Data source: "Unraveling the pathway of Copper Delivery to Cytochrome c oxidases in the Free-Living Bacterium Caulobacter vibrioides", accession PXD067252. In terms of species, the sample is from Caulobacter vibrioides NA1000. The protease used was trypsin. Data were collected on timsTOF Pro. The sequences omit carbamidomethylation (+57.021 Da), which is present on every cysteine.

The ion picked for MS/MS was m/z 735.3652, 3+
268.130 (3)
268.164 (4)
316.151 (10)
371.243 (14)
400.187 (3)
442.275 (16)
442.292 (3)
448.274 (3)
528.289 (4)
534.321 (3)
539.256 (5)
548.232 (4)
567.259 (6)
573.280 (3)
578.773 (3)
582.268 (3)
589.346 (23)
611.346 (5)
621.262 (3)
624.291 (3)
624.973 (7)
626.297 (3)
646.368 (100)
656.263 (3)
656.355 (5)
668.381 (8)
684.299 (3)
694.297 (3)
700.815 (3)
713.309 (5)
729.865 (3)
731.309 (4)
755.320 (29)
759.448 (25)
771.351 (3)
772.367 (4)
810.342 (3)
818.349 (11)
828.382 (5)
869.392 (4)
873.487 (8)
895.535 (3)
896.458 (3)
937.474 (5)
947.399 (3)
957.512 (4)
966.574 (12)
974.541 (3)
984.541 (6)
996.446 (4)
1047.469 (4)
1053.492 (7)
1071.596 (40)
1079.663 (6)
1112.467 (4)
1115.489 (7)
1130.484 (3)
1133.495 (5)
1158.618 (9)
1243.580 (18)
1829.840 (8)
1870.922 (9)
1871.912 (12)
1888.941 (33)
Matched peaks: APV internal at 268.164; b3+ at 316.151; y3+ at 371.243; y4+ at 442.275; y5+ at 589.346; b6+ at 624.291; y6+ at 646.368; y7+ at 759.448; b8+ at 828.382; y8+ at 873.487; y17++ at 896.458; y9-NH3+ at 957.512; y9+ at 974.541; y10+ at 1071.596; b11-H2O+ at 1115.489; b11+ at 1133.495; y11+ at 1158.618; y18-H2O+ at 1870.922; y18-NH3+ at 1871.912; y18+ at 1888.941
Match: SVEPPNFGSMSPTNIGFAPVR (secure, 99%)
Formula: C98H150N26O30S; Calculated monoisotopic mass: 2203.0732 Da; Share of listed intensity explained: 58%; Backbone bonds with an ion: 13 of 20; Neutral mass: 2203.074 Da; Order not fixed by the main ion series: S1-E3, P5-N6, F7-G8, S9-M10, P19-R21